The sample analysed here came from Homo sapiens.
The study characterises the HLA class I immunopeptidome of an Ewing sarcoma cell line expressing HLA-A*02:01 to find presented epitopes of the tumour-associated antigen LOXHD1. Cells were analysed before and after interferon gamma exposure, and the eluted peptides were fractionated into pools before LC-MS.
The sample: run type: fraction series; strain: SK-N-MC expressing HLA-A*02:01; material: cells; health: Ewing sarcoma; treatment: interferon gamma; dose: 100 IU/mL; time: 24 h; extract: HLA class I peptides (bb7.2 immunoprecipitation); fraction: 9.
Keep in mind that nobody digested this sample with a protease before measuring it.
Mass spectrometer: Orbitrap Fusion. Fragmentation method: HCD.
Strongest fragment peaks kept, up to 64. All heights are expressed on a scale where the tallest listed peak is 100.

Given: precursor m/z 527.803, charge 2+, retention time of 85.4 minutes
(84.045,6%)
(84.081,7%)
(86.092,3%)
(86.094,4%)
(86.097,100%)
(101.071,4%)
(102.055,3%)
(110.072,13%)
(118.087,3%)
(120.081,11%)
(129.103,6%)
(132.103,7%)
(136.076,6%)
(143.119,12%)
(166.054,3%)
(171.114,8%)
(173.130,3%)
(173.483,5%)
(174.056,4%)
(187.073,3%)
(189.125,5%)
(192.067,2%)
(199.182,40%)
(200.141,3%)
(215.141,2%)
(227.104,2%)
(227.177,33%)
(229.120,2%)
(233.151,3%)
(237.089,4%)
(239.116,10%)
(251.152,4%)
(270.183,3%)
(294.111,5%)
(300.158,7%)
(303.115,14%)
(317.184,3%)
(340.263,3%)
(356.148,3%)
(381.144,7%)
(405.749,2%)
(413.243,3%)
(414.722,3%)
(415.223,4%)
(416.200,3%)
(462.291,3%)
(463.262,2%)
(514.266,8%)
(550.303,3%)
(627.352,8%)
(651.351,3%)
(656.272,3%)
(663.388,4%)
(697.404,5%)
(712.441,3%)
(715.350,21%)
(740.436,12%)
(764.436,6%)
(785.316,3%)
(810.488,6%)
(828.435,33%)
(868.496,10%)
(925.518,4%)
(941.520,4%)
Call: ILLGELLHM(ox) [99%]
Explained intensity: 64%
Fragment ions: 84.045 -> imm E-H2O, 86.097 -> imm L/I, 102.055 -> imm E, 110.072 -> imm H, 143.119 -> int. LG-CO, 166.054 -> y1, 171.114 -> int. LG, 187.073 -> int. GE, 199.182 -> a2, 227.177 -> b2, 239.116 -> y2-CH4SO, 251.152 -> int. LH, 300.158 -> int. LGE, 303.115 -> y2, 340.263 -> b3, 413.243 -> int. LLGE, 414.722 -> y7++, 416.200 -> y3, 651.351 -> y6-CH4SO, 715.350 -> y6, 764.436 -> y7-CH4SO, 828.435 -> y7, 941.520 -> y8